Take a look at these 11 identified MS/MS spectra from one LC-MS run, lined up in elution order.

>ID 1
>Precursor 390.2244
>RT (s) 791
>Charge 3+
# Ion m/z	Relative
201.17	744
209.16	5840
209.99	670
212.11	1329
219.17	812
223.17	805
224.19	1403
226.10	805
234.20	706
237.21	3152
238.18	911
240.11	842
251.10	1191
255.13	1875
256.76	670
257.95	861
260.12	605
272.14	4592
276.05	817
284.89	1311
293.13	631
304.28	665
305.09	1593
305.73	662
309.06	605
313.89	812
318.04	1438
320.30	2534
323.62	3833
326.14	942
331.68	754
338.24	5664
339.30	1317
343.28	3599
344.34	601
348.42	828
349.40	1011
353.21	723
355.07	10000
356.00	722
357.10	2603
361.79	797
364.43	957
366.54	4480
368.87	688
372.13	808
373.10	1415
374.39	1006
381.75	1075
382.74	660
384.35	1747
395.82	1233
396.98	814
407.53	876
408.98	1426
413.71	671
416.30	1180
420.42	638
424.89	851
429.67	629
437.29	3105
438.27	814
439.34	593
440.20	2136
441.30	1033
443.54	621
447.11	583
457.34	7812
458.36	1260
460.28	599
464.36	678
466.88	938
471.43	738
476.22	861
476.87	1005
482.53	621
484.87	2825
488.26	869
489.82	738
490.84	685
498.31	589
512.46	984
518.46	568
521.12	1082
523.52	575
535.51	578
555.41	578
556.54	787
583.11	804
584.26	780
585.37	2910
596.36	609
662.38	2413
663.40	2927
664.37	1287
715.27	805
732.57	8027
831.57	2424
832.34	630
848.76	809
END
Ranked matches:
1. SIHVFKNAPR: firm
Intensity explained: 36%; Backbone bonds with an ion: 7 of 9; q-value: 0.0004; Organism: Caenorhabditis elegans
Interpreted peaks: [(732.57, "y6"), (457.34, "y4"), (338.24, "b3"), (272.14, "y2"), (366.54, "y6^2"), (323.62, "y8^3"), (343.28, "y3"), (437.29, "b4"), (585.37, "y5"), (484.87, "y8^2"), (831.57, "y7"), (458.36, "y4 M+1"), (416.30, "y7^2"), (438.27, "b4 M+1"), (219.17, "b4^2"), (201.17, "b2")]

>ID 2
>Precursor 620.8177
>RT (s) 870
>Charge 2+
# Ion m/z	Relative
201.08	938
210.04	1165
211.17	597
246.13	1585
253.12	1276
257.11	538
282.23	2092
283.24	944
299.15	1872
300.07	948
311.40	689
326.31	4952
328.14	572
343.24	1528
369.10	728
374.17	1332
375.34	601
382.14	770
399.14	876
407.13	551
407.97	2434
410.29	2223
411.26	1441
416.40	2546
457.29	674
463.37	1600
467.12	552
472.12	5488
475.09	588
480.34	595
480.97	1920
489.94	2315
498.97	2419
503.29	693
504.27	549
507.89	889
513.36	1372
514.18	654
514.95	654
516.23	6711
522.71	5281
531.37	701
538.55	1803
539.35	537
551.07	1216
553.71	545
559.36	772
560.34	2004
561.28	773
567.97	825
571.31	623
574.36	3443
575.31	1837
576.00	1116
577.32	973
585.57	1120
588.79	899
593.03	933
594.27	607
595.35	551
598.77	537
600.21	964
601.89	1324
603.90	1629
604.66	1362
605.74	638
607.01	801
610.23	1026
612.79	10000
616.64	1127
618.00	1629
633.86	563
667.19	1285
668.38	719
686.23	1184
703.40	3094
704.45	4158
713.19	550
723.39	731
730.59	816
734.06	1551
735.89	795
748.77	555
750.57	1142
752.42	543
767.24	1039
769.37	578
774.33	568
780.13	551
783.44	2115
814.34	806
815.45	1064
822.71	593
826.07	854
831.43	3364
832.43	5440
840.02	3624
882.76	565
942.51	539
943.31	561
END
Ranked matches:
1. (pyro)-QVAQQEAEKAR: firm
Intensity explained: 26%; Backbone bonds with an ion: 8 of 10; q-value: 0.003; Organism: Caenorhabditis elegans
Interpreted peaks: [(612.79, "parent-NH3^2"), (516.23, "y9^2"), (574.36, "y5"), (831.43, "y7"), (703.40, "y6"), (416.40, "y7^2"), (410.29, "b4"), (282.23, "b3"), (246.13, "y2"), (374.17, "y3"), (503.29, "y4"), (211.17, "b2"), (480.34, "y8^2"), (942.51, "y8-NH3")]

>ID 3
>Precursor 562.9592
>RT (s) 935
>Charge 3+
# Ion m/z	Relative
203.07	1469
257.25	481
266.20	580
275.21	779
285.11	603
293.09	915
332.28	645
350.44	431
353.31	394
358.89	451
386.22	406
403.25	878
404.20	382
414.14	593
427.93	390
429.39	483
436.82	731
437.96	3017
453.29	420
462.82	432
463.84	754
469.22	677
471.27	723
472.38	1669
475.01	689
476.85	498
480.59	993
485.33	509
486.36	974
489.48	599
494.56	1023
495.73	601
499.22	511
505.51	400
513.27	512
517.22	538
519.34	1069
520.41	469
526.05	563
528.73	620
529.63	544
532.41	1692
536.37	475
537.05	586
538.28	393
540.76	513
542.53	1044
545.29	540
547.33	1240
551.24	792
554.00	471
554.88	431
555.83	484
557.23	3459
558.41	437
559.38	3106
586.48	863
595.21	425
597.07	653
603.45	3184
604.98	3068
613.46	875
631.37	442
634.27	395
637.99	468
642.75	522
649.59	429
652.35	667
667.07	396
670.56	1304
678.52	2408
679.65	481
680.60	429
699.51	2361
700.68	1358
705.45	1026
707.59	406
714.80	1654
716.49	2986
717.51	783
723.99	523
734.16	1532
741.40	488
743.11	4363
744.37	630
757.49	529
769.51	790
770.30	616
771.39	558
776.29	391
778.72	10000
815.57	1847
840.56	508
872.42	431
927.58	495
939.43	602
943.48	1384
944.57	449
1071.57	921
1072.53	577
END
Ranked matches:
1. MAEFHKQVLAEQGAK: firm
Intensity explained: 51%; Backbone bonds with an ion: 12 of 14; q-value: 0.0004; Organism: Caenorhabditis elegans
Interpreted peaks: [(778.72, "y14^2"), (743.11, "y13^2"), (557.23, "parent-H2O^3"), (603.45, "y6"), (604.98, "y11^2"), (716.49, "y7"), (678.52, "y12^2"), (699.51, "y7-NH3"), (815.57, "y8"), (532.41, "y5"), (472.38, "y9^2"), (734.16, "y13-H2O^2"), (203.07, "b2"), (943.48, "y9"), (700.68, "y7-NH3 M+1"), (486.36, "b8^2"), (1071.57, "y10"), (403.25, "y4"), (586.48, "y6-NH3"), (717.51, "y7 M+1"), (275.21, "y3"), (332.28, "b3"), (744.37, "b6"), (1072.53, "y10 M+1"), (944.57, "y9 M+1"), (872.42, "b7")]

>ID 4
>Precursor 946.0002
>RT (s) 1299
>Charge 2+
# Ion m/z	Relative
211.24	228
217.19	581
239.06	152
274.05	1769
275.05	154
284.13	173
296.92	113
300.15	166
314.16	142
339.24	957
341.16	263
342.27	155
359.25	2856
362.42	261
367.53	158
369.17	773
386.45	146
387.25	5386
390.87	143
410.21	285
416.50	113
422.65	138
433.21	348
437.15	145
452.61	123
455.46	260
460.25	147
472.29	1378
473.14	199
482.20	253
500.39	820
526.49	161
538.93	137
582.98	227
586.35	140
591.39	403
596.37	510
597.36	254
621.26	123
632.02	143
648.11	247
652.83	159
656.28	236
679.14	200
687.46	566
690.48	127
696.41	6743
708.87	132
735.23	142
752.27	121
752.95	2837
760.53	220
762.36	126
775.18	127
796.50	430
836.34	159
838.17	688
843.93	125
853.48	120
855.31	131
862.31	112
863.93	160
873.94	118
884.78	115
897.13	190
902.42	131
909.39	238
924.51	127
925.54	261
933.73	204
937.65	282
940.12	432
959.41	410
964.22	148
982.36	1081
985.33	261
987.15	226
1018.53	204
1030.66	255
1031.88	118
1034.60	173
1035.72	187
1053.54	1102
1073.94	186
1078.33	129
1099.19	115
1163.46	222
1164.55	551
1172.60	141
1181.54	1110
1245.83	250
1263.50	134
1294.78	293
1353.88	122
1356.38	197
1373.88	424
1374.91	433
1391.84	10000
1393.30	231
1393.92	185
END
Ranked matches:
1. SEGIIPIQAGSNKYASQK: firm
Intensity explained: 71%; Backbone bonds with an ion: 11 of 17; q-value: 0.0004; Organism: Caenorhabditis elegans
Interpreted peaks: [(1391.84, "y13"), (696.41, "y13^2"), (387.25, "b4"), (359.25, "a4"), (752.95, "y14^2"), (274.05, "b3"), (472.29, "a5"), (1181.54, "y11"), (1053.54, "y10 or b11"), (982.36, "y9"), (500.39, "b5"), (369.17, "b4-H2O"), (217.19, "b2"), (1164.55, "y11-NH3"), (596.37, "y5"), (591.39, "y11^2"), (433.21, "y4"), (1294.78, "y12"), (925.54, "y8"), (362.42, "y3"), (482.20, "b5-H2O"), (909.39, "b9"), (1163.46, "y11-H2O")]

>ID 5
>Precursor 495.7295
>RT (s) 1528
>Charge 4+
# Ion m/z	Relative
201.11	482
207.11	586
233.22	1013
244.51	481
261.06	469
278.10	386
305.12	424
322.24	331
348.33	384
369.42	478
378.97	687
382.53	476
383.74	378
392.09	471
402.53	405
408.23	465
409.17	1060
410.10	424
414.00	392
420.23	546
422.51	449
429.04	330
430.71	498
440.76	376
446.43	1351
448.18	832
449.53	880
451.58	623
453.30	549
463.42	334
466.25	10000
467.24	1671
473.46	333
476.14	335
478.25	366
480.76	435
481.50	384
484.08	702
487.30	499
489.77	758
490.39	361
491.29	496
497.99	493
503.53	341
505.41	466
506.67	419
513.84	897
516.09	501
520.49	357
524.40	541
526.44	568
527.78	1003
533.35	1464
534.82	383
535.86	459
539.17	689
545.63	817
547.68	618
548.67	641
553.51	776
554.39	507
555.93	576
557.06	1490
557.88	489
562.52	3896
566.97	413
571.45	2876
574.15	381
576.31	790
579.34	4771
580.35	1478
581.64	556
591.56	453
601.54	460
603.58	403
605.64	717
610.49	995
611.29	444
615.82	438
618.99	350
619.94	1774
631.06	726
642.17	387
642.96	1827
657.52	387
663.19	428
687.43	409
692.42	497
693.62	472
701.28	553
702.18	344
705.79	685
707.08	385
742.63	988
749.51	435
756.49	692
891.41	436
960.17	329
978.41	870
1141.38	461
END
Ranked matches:
1. HSKYDEMYSPYLGSFR: firm
Intensity explained: 42%; Backbone bonds with an ion: 8 of 15; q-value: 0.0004; Organism: Caenorhabditis elegans
Interpreted peaks: [(466.25, "y4"), (579.34, "y5"), (562.52, "b9-H2O^2"), (571.45, "b9^2"), (619.94, "b10^2"), (467.24, "y4 M+1"), (580.35, "y5 M+1"), (446.43, "b7^2"), (409.17, "y3"), (527.78, "b8^2"), (742.63, "y6"), (448.18, "y4-H2O"), (545.63, "y9^2"), (1141.38, "b9"), (891.41, "b7"), (322.24, "y2")]

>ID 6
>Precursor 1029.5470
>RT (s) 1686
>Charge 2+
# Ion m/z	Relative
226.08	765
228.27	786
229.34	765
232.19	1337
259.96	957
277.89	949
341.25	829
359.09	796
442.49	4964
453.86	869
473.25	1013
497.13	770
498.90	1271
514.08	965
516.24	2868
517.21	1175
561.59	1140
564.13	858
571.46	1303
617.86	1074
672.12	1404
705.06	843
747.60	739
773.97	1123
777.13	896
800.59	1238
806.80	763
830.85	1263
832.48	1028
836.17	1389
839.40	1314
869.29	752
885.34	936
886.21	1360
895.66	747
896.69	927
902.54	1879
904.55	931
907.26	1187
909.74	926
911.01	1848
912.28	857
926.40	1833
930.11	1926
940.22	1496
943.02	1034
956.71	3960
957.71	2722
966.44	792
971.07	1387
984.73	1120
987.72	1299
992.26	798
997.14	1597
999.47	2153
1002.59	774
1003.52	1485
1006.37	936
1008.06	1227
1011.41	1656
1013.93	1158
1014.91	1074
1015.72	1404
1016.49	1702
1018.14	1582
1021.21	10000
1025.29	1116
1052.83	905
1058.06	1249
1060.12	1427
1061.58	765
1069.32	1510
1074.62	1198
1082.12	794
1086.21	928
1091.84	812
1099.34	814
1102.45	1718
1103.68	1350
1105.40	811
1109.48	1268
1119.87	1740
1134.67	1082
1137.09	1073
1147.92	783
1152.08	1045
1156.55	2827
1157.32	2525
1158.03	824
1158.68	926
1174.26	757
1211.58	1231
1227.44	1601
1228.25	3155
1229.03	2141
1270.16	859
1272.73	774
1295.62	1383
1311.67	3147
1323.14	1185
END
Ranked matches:
1. KSANDTTLATVASNLEPIGR: firm
Intensity explained: 19%; Backbone bonds with an ion: 7 of 19; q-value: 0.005; Organism: Caenorhabditis elegans
Interpreted peaks: [(442.49, "y4"), (956.71, "y9"), (516.24, "b5"), (1156.55, "y11 or b12-NH3"), (957.71, "y9 M+1"), (902.54, "b9"), (1102.45, "b11"), (1003.52, "b10"), (232.19, "y2"), (571.46, "y5"), (517.21, "b5 M+1"), (885.34, "y8 or b9-NH3")]

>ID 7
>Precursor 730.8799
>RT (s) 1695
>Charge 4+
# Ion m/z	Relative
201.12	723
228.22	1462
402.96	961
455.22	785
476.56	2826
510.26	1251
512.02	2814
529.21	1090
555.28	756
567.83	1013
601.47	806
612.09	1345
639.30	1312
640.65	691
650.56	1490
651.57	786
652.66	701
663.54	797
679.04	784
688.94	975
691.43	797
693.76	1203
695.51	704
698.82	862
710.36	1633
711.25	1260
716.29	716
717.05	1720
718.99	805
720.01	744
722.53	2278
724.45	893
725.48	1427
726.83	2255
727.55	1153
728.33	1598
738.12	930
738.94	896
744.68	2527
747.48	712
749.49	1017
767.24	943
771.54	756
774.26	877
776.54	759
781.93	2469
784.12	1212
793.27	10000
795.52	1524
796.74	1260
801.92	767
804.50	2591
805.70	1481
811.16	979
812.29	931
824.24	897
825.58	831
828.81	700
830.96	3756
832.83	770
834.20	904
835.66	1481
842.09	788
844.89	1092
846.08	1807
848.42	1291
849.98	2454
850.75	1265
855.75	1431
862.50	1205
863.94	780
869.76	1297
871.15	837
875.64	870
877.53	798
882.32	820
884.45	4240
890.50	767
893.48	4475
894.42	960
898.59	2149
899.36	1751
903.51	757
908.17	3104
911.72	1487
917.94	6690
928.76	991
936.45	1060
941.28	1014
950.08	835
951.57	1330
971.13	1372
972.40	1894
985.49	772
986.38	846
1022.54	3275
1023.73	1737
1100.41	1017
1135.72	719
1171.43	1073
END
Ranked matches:
1. LNPRPIIFALSNPTSKAEC(cam)TAETAYR: firm
Intensity explained: 37%; Backbone bonds with an ion: 14 of 25; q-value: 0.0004; Organism: Caenorhabditis elegans
Interpreted peaks: [(793.27, "y14^2"), (893.48, "y16^2"), (884.45, "y16-H2O^2"), (1022.54, "b9"), (476.56, "b8^2"), (512.02, "b9^2"), (804.50, "b7"), (744.68, "y13^2"), (849.98, "y15^2"), (1023.73, "b9 M+1"), (710.36, "y6"), (805.70, "b7 M+1"), (228.22, "b2"), (612.09, "b11^2"), (951.57, "b8"), (639.30, "y5"), (510.26, "y4"), (1171.43, "y10"), (1100.41, "y9"), (402.96, "b7^2"), (875.64, "b16^2"), (950.08, "y17^2"), (691.43, "b6"), (985.49, "y18^2"), (776.54, "a7"), (1135.72, "b10")]

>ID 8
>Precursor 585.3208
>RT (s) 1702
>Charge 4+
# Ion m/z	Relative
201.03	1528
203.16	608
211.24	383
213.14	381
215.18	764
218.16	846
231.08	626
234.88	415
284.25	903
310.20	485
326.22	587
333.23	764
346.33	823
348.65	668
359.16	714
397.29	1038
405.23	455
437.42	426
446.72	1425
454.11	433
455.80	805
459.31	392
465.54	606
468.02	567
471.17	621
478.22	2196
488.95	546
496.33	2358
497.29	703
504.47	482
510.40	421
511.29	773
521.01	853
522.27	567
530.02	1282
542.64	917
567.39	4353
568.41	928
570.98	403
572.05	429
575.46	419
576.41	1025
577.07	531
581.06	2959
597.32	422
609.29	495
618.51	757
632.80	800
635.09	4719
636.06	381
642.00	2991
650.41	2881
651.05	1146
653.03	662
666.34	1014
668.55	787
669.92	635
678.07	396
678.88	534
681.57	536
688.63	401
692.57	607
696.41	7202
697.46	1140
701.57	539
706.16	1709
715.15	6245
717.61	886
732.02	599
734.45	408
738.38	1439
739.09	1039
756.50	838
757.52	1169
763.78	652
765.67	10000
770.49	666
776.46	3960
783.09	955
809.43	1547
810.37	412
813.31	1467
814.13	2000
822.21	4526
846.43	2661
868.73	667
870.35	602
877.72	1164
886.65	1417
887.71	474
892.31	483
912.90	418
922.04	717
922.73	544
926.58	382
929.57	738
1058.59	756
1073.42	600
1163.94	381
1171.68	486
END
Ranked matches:
1. HGDSVAELTEQLETLQKLKAK: firm
Intensity explained: 47%; Backbone bonds with an ion: 11 of 20; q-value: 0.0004; Organism: Caenorhabditis elegans
Interpreted peaks: [(765.67, "y13^2"), (696.41, "b7"), (715.15, "y12^2"), (822.21, "y14^2"), (567.39, "b6"), (581.06, "parent-H2O^4"), (650.41, "y11^2"), (496.33, "b5"), (478.22, "b5-H2O"), (809.43, "b8"), (813.31, "y14-H2O^2"), (886.65, "y15^2"), (530.02, "y9^2"), (877.72, "y15-H2O^2"), (697.46, "b7 M+1"), (397.29, "b4"), (568.41, "b6 M+1"), (284.25, "b6^2"), (218.16, "y2"), (346.33, "y3"), (455.80, "b9^2"), (497.29, "b5 M+1"), (310.20, "b3"), (810.37, "b8 M+1")]

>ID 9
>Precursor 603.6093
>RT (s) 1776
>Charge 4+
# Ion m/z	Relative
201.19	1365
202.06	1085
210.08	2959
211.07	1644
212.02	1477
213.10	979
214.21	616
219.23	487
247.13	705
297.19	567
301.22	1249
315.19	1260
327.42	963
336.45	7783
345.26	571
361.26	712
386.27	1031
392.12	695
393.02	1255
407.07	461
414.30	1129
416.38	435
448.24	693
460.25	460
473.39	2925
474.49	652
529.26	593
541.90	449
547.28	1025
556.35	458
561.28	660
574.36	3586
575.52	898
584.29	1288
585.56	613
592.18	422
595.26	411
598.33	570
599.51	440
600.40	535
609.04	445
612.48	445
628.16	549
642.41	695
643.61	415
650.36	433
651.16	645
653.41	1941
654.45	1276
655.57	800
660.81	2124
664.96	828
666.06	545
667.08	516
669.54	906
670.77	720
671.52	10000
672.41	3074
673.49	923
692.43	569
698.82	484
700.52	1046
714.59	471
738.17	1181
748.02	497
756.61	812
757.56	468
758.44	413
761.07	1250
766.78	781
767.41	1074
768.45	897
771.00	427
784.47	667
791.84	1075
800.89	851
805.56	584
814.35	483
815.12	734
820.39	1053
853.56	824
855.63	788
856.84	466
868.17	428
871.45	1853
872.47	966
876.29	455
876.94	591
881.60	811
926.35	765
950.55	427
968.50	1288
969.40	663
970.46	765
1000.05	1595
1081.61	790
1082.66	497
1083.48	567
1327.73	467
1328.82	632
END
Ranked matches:
1. ISNVFVIGKGNKALVSLPTGAGIR: firm
Intensity explained: 49%; Backbone bonds with an ion: 14 of 23; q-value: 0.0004; Organism: Caenorhabditis elegans
Interpreted peaks: [(671.52, "y7"), (336.45, "y7^2"), (574.36, "y6"), (672.41, "y7 M+1"), (473.39, "y5"), (653.41, "y7-H2O"), (871.45, "y9 or b17^2"), (1000.05, "y20^2"), (201.19, "b2"), (315.19, "b3"), (393.02, "y8^2"), (738.17, "y22^3"), (414.30, "b4"), (791.84, "y16^2"), (820.39, "y17^2"), (386.27, "a4"), (547.28, "y17^3"), (575.52, "y6 M+1"), (664.96, "b13^2"), (853.56, "y9-H2O"), (926.35, "y19^2"), (784.47, "y8"), (561.28, "b5"), (474.49, "y5 M+1"), (1328.82, "b13"), (345.26, "y3"), (297.19, "b3-H2O"), (556.35, "y6-H2O"), (416.38, "y4"), (771.00, "b15^2")]

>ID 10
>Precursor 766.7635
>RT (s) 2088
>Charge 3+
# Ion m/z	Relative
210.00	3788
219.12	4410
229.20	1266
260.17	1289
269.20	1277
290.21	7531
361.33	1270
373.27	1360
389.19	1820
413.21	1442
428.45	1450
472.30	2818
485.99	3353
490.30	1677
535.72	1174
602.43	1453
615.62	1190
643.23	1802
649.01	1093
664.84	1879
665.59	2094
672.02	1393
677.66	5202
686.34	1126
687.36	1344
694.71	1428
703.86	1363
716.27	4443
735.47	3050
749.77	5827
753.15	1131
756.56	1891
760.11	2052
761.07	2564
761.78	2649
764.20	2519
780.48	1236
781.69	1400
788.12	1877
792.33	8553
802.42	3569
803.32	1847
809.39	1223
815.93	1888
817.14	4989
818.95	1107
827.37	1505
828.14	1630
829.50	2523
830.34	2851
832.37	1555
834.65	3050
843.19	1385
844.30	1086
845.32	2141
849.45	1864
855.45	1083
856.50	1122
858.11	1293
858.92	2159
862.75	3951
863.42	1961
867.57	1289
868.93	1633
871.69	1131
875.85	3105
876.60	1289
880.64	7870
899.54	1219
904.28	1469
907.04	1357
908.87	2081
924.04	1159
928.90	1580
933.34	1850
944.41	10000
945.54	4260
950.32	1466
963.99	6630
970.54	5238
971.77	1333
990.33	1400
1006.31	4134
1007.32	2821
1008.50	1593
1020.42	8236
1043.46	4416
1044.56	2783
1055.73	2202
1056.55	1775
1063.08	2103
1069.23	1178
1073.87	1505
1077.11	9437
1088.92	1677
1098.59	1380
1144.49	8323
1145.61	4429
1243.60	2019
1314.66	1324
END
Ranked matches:
1. AFRNIPGVDVMNVERLNLLK: firm
Intensity explained: 18%; Backbone bonds with an ion: 9 of 19; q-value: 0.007; Organism: Caenorhabditis elegans
Interpreted peaks: [(1020.42, "b18^2"), (963.99, "b17^2"), (970.54, "b9"), (219.12, "b2"), (485.99, "b9^2"), (761.07, "parent-H2O^3"), (756.56, "y6 or b7"), (664.84, "y11^2"), (602.43, "b5"), (428.45, "b8^2"), (1098.59, "y9"), (373.27, "y3"), (1314.66, "b12"), (260.17, "y2"), (867.57, "y7-H2O"), (615.62, "y10^2"), (855.45, "b8")]

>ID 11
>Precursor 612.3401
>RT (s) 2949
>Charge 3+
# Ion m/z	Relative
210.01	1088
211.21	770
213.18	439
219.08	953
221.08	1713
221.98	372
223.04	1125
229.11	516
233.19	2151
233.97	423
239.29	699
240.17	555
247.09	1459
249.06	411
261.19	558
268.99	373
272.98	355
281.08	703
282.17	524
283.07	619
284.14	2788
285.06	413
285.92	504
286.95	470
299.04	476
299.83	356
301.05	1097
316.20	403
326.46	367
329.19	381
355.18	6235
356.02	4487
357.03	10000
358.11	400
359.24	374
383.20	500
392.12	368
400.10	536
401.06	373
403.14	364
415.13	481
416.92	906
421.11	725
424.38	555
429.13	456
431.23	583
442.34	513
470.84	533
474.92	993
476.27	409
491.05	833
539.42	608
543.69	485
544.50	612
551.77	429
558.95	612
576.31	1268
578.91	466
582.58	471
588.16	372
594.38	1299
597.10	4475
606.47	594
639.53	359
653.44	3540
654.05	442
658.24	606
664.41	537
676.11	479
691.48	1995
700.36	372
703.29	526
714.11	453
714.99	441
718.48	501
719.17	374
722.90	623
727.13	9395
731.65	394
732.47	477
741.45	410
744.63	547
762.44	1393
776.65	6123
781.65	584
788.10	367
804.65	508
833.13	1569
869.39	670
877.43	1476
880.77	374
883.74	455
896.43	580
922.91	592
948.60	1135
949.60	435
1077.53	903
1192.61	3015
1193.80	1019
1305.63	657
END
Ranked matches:
1. GLIVFIDEADAFLQKR: firm
Intensity explained: 45%; Backbone bonds with an ion: 12 of 15; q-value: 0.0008; Organism: Caenorhabditis elegans
Interpreted peaks: [(727.13, "y12^2"), (355.18, "a4"), (776.65, "y13^2"), (597.10, "y10^2"), (653.44, "y11^2"), (1192.61, "y10"), (284.14, "b3"), (691.48, "y5"), (833.13, "y14^2"), (877.43, "y7"), (762.44, "y6"), (948.60, "y8"), (1193.80, "y10 M+1"), (474.92, "y8^2"), (1077.53, "y9"), (1305.63, "y11"), (544.50, "y4"), (539.42, "y9^2"), (431.23, "y3"), (383.20, "b4"), (949.60, "y8 M+1")]

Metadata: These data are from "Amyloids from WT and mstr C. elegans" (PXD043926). Sample: Caenorhabditis elegans. The sample: strain: N2; genotype: wild type; material: whole worms; time: young adult; extract: amyloid enrichment (water-recovered, NaCl-precipitated insoluble fraction). Digestion was done with trypsin. Instrument: Orbitrap Fusion Lumos; fragmentation: HCD. Expect fragment mass errors of up to 0.5 m/z.